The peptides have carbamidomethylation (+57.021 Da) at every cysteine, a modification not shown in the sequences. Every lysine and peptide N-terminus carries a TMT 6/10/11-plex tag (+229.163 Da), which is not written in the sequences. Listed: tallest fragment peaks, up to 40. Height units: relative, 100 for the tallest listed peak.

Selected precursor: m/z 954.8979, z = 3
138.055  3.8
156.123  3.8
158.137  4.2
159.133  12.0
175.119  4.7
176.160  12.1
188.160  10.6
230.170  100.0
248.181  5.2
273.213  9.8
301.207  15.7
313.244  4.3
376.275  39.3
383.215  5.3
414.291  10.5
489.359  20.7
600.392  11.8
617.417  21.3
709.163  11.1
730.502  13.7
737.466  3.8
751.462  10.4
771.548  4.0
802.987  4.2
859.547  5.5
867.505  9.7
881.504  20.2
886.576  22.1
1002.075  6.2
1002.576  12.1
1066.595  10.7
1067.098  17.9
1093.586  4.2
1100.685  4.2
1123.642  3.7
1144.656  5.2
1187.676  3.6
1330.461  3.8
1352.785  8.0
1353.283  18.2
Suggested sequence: ALKDEEKMELQEIQLK as its M+1 isotope (90%)
PTMs: only the fixed ones
Chemical formula: C116[13C]16H225N25[15N]4O37S
Theoretical neutral mass: 2860.6755 Da
Matched intensity: 73%
Residues the ladder does not order: M8-E9, L10-Q11
Labelled peaks:
cleaved tag	230.170
y1	376.275
b4	886.576
y3	617.417
y2	489.359
b9++	881.504
b12++ M+1	1067.098
b1	301.207
y4	730.502
b11++ M+1	1002.576
y3-NH3	600.392
b12++	1066.595
b2	414.291
b7++	751.462
a1	273.213
b11++	1002.075
y5	859.547
b6	1144.656
y7	1100.685
b3	771.548

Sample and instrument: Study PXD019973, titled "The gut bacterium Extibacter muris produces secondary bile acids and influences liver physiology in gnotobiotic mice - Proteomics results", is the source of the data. Species sampled: Mus musculus. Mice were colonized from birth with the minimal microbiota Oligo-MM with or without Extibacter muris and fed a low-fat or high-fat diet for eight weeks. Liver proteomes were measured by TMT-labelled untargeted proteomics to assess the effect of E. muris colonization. Recorded for this sample: material: liver. Proteins were proteolysed with trypsin. Mass spectrometer: Q Exactive HF.